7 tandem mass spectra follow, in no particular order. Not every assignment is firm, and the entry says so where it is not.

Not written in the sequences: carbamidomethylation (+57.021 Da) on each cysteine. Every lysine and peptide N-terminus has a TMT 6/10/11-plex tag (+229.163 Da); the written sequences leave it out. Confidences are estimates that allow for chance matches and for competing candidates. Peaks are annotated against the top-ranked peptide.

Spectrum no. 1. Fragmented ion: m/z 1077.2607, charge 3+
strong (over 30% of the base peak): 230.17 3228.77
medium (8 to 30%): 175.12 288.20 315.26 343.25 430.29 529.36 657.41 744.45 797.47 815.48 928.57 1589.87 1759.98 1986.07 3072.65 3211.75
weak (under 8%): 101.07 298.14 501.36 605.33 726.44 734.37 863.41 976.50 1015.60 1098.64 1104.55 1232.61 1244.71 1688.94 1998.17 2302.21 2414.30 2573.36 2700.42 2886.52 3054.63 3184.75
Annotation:
m/z 175.12: y_1 +R
m/z 288.20: y_2 +I
m/z 605.33: y_5 +TSE
m/z 734.37: y_6 +E
m/z 863.41: y_7 +E
m/z 976.50: y_8 +L
m/z 1104.55: y_9 +Q
m/z 1232.61: y_10 +Q
m/z 1589.87: y_11 +K
m/z 1688.94: y_12 +V
m/z 1759.98: y_13 +A
m/z 1986.07: y_15 +PE
m/z 2302.21: y_18 +STQ
m/z 2573.36: y_21 +SAI
m/z 343.25: b_1 +L
m/z 430.29: b_2 +S
m/z 529.36: b_3 +V
m/z 657.41: b_4 +Q
m/z 744.45: b_5 +S
m/z 815.48: b_6 +A
m/z 928.57: b_7 +I
m/z 1015.60: b_8 +S
m/z 1244.71: b_10 +TQ
m/z 1998.17: b_15
m/z 726.44: b_5-H2O
m/z 797.47: b_6-H2O
m/z 1098.64: b_9-H2O
m/z 315.26: a_1
m/z 501.36: a_3
m/z 298.14: internal PEA
m/z 101.07: imm. Q
m/z 230.17: whole tag
Ranked matches: {"LSVQSAISTQPEAVKQQLEETSEIR": "confident, 99%"}
Monoisotopic mass: 3228.7607 Da
Explained intensity: 67%

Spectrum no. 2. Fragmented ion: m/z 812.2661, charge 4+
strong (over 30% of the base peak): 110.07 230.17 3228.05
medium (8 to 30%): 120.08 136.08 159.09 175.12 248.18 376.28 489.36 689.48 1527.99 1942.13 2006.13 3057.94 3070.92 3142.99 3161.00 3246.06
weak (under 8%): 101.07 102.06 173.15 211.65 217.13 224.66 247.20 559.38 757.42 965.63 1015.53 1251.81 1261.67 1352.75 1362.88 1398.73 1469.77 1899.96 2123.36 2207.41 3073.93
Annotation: nothing assigned
Ranked matches: no reliable match

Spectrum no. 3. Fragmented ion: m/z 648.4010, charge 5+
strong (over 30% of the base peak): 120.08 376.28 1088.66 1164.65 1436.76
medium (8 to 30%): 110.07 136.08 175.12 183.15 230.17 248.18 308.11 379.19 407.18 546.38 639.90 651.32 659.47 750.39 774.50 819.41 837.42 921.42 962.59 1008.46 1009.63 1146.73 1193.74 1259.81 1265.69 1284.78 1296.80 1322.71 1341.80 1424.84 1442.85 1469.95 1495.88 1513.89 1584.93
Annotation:
m/z 376.28: y_1 +K
m/z 1146.73: y_7
m/z 1259.81: y_8 +I
m/z 1469.95: y_10 +PI
m/z 1088.66: b_6
m/z 1284.78: b_8 +PV
m/z 1341.80: b_9 +G
m/z 1442.85: b_10 +T
m/z 1513.89: b_11 +A
m/z 1584.93: b_12 +A
m/z 1424.84: b_10-H2O
m/z 1495.88: b_11-H2O
m/z 230.17: whole tag
Ranked matches: {"AKEMGLPVGTAAIAPIIAAVKDGK": "probable, 90%"}
Monoisotopic mass: 3236.9706 Da
Explained intensity: 33%

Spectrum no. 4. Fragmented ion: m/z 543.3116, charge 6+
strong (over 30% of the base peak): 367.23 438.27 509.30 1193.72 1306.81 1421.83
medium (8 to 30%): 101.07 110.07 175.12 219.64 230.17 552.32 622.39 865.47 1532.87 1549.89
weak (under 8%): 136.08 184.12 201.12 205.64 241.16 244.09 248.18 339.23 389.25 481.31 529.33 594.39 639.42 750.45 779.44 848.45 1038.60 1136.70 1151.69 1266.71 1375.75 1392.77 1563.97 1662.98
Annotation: nothing assigned
Ranked matches: not identified

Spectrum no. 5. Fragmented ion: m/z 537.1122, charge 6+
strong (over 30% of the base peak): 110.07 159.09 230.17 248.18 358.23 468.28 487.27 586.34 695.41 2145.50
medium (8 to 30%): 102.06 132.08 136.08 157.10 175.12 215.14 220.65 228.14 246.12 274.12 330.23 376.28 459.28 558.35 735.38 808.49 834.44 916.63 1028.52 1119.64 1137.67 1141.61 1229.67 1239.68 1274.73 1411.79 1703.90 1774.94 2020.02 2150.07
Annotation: nothing assigned
Ranked matches: unknown

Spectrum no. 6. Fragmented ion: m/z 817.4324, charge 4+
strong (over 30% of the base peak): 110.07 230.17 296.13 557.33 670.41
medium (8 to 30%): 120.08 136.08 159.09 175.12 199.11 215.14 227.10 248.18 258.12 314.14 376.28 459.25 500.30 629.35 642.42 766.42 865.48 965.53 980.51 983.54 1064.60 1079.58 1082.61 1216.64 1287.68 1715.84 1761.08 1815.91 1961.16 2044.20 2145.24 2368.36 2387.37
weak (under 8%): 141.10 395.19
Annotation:
m/z 175.12: y_1 +R
m/z 980.51: y_16(2+)
m/z 865.48: b_7
m/z 1216.64: b_20-H2O(2+)
m/z 230.17: whole tag
Ranked matches: {"AAGEPLPTQRGAQEKMGTPAEQAQGER": "unlikely, 35%"}

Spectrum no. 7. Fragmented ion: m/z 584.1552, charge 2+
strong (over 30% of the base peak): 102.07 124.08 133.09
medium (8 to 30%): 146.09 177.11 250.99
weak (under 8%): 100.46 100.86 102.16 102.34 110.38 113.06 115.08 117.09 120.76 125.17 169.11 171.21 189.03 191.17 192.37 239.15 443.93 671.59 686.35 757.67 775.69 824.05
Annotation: nothing assigned
Ranked matches: unknown

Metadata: Sample origin: Homo sapiens. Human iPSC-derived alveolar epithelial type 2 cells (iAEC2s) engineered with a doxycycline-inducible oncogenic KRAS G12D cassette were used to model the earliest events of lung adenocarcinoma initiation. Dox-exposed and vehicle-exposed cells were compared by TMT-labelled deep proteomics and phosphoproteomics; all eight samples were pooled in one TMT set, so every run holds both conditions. Proteins were proteolysed with trypsin. For these measurements the instrument was Q Exactive HF-X. These are deconvoluted peaks, so an ion of higher charge, the precursor included, can appear at its 1+ m/z.